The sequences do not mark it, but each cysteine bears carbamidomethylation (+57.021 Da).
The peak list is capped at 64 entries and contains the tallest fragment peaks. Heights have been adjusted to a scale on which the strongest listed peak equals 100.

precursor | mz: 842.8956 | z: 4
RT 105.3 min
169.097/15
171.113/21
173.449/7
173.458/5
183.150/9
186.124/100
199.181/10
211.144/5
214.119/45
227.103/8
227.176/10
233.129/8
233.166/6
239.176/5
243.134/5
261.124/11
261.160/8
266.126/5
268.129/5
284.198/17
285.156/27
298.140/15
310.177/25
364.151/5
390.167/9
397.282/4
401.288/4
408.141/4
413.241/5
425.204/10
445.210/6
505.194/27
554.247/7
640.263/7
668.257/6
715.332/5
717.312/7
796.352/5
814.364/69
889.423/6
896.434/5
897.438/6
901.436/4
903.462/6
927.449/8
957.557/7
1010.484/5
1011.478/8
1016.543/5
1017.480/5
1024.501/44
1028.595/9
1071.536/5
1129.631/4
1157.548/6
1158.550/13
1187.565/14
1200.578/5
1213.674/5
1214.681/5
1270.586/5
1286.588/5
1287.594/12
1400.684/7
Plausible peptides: {"NVAVFDTAFHQTM(ox)KPEAFMYPLPYEDYK": "weak, 45%", "NVAVFDTAFHQTMKPEAFM(ox)YPLPYEDYK": "weak, 45%"}
Source protein: Acetate kinase (ackA, Q8RED7); Protein positions: 144-171; Organism: Fusobacterium nucleatum
Assigned peaks (best match):
310.177  y2+
425.204  y3+
554.247  y4+
717.312  y5+
814.364  y6+
927.449  y7+
1024.501  y8+
1187.565  y9+
214.119  b2+
285.156  b3+
796.352  y6-H2O+
268.129  b3-NH3+
1017.480  b18-NH3++
186.124  a2+
171.113  VA internal
183.150  PL-CO internal
211.144  PL internal
227.103  PE internal
233.129  YP-CO internal
261.124  YP internal
266.126  HQ internal
298.140  PEA internal
364.151  FDT internal
390.167  PYE internal
408.141  YED internal
445.210  PEAF internal
505.194  PYED internal
668.257  PYEDY internal
715.332  PLPYED internal

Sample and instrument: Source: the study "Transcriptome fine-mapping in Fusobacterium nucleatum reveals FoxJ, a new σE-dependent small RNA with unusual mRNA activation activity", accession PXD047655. The biological material was derived from Fusobacterium nucleatum subsp. nucleatum ATCC 23726. Experimental condition: strain: ATCC 23726; material: cells; genome: NZ_CP028109.1. The digesting enzyme was trypsin. Which instrument and fragmentation? Orbitrap Fusion and HCD.